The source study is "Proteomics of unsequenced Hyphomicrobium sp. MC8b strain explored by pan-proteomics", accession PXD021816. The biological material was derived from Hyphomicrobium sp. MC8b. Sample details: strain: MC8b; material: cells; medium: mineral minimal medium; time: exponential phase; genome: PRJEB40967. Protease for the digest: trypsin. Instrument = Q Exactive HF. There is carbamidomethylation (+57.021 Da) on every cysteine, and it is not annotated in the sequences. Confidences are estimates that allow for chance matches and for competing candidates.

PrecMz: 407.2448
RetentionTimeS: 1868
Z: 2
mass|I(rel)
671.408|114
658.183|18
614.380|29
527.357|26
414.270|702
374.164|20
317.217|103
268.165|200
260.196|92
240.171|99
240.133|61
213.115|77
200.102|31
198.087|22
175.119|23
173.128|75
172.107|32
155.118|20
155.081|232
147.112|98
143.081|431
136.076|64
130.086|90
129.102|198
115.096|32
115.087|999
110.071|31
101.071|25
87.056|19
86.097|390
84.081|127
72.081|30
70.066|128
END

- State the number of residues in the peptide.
  9 residues.

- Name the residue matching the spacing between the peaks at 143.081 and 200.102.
  Spacing 57.021 -> glycine (G), residue mass 57.021.

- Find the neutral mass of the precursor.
  812.475 Da = 2 × (m/z − 1.00728).

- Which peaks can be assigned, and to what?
  70.066 [P immonium] | 84.081 [K-NH3 immonium] | 86.097 [L/I immonium] | 115.087 [a2] | 129.102 [y1-H2O] | 130.086 [y1-NH3] | 143.081 [b2] | 147.112 [y1] | 155.081 [int PG] | 172.107 [a3] | 200.102 [b3] | 260.196 [y2] | 268.165 [int IPG] | 317.217 [y3] | 414.270 [y4] | 527.357 [y5] | 614.380 [y6] | 671.408 [y7]

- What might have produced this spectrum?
  AAGSIPGIK (confident)

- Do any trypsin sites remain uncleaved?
  None present.

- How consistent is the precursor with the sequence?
  Calculation gives m/z 407.2451, hence an error of -0.7 ppm.

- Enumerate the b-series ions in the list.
  b2 and b3.